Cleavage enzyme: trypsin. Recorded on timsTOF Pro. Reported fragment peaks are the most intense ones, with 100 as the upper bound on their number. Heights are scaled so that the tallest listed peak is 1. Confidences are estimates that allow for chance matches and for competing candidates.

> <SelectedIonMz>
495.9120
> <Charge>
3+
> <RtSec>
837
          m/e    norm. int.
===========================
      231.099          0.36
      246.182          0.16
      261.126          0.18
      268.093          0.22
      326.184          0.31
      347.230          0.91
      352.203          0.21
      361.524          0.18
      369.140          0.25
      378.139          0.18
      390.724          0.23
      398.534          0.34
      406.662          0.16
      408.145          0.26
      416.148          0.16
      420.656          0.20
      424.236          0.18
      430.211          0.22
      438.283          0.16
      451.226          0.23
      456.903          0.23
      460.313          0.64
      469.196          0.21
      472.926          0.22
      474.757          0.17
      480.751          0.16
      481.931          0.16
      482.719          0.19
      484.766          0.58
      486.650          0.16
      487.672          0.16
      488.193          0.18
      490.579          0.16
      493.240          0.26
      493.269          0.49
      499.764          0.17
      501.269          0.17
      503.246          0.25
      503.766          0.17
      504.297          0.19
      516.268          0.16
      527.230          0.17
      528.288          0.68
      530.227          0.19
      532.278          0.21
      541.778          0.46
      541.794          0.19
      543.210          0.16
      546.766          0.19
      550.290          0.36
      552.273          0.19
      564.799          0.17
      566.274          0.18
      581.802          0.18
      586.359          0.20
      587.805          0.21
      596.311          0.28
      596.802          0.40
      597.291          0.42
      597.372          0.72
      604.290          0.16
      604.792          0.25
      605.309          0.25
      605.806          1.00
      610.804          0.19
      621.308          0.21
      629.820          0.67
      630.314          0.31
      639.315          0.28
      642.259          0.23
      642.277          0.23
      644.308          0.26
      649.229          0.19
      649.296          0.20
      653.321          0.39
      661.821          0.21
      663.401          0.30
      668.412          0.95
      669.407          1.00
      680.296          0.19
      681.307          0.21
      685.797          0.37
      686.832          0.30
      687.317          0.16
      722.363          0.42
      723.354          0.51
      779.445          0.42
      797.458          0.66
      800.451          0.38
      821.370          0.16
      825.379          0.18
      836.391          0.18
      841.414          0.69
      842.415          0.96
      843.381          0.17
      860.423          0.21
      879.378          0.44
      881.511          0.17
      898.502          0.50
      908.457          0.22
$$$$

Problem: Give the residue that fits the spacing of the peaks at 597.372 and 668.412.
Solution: Difference 71.040, in line with alanine (A) (residue mass 71.037).

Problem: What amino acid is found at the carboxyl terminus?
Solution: Lysine [K].

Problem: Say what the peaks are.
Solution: 246.182 -> y2 +VK, 347.230 -> y3 +T, 460.313 -> y4 +L, 597.372 -> y5 +H, 668.412 -> y6 +A, 797.458 -> y7 +E, 898.502 -> y8 +T, 493.269 -> y9^2+ +S, 550.290 -> y10^2+ +N, 779.445 -> y7-H2O, 541.778 -> y10-NH3^2+, 605.309 -> y11-H2O^2+, 605.806 -> y11-NH3^2+, 369.140 -> b3-H2O, 231.099 -> a2

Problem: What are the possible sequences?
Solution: EEQNSTEAHLTVK [almost certain, 99%]

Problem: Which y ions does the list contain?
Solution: y2, y3, y4, y5, y6, y7, y8, y9 and y10.

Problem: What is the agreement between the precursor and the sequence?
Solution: Theoretical m/z 495.9108; mass error +2.3 ppm.

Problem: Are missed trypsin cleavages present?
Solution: Missed cleavages: none.

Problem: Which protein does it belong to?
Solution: RRM domain-containing protein (EDS130_LOCUS15560, A0A816G6W6, Adineta ricciae), residues 99 to 111; number of other genes with the same peptide: 1.